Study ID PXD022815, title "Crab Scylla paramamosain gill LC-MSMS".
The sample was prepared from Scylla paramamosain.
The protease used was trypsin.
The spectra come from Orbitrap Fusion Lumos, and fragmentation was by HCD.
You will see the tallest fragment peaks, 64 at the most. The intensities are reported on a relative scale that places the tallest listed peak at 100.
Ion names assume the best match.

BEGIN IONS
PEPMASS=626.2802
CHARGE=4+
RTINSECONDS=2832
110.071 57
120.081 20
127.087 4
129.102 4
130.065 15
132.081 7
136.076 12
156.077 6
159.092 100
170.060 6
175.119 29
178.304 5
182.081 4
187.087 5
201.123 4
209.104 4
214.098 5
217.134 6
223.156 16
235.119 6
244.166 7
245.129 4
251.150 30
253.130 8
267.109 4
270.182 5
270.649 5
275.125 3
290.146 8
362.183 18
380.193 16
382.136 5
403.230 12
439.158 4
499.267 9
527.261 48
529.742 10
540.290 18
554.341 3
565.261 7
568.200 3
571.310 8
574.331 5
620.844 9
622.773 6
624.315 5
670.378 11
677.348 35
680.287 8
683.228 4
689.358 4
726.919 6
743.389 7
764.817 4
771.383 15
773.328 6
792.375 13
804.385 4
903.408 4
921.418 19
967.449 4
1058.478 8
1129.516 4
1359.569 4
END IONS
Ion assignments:
110.07: imm. H
120.08: imm. F
159.09: imm. W
175.12: y1
209.10: AH internal
217.13: FP-CO internal
223.16: a2
245.13: FP internal
251.15: b2
267.11: HE internal
270.65: y4++
275.13: HH internal
290.15: y2
362.18: b3-H2O
380.19: b3
382.14: HED internal
403.23: y3
439.16: DDAH internal
499.27: a4
527.26: b4
529.74: y8++
540.29: y4
565.26: y9++
622.77: y10++
624.32: b5
677.35: y5
680.29: y11++
743.39: a6
764.82: y12-NH3++
771.38: b6
773.33: y12++
792.38: y6
903.41: y7-H2O
921.42: y7
1058.48: y8
1129.52: y9
1359.57: y11
Sequence: HLEFPFWWDDAHEDHHIDR (99%)
Modifications: none | Elemental formula: C116H148N32O32 | Calculated monoisotopic mass: 2501.0937 Da | Explained intensity: 78% | Bond coverage: 17 of 18 | Measured neutral mass: 2501.092 Da